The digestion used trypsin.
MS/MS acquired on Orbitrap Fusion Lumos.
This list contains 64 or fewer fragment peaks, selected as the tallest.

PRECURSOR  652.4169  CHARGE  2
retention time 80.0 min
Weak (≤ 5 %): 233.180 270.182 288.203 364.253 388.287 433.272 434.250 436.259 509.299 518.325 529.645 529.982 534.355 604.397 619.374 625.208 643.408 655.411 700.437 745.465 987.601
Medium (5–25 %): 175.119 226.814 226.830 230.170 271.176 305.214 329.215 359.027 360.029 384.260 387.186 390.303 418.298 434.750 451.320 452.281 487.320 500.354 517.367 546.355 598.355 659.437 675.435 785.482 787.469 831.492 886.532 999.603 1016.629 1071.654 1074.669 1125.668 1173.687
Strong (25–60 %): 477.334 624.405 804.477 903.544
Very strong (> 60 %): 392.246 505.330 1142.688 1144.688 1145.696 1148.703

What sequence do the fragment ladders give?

Precursor record: m/z 652.4169 | charge 2+ | neutral mass 1302.819 Da.

Series: y; read from: C-terminus; start: water plus a proton (19.018):
y1 175.119: +156.101 = R
y2 288.203: +113.084 = L/I
y4 500.354: +212.151 = maybe L/I + V; order not shown
y6 700.437: +200.083 = maybe A + E; order not shown
y7 787.469: +87.032 = S
y8 886.532: +99.063 = V
Remainder from the last y ion to MH+: 417.29 = L/I with the terminal +304.21

b series, N-terminal end first, starting from the mass of a proton (1.007):
b1 418.298: +417.291 = L/I with the terminal +304.21
b2 517.367: +99.069 = V
b3 604.397: +87.030 = S
b4 675.435: +71.038 = A
b5 804.477: +129.042 = E
b6 903.544: +99.067 = V
b7 1016.629: +113.085 = L/I
MH+ - H2O - last b ion: 269.19 = maybe L/I + R; order not shown

The peptide matched here is (+304.21)-LVSAEVLLR; its mass is calculated as 1302.820 Da. These steps cannot tell L from I.

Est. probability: 0.99
Identified fragments: 175.12 [y1] | 271.18 [y2-17] | 288.20 [y2] | 305.21 [tag ion] | 384.26 [y3-17] | 387.19 [int. VSAE] | 390.30 [a1] | 418.30 [b1] | 500.35 [y4] | 517.37 [b2] | 604.40 [b3] | 643.41 [parent-18^2] | 675.44 [b4] | 700.44 [y6] | 787.47 [y7] | 804.48 [b5] | 886.53 [y8] | 903.54 [b6] | 1016.63 [b7]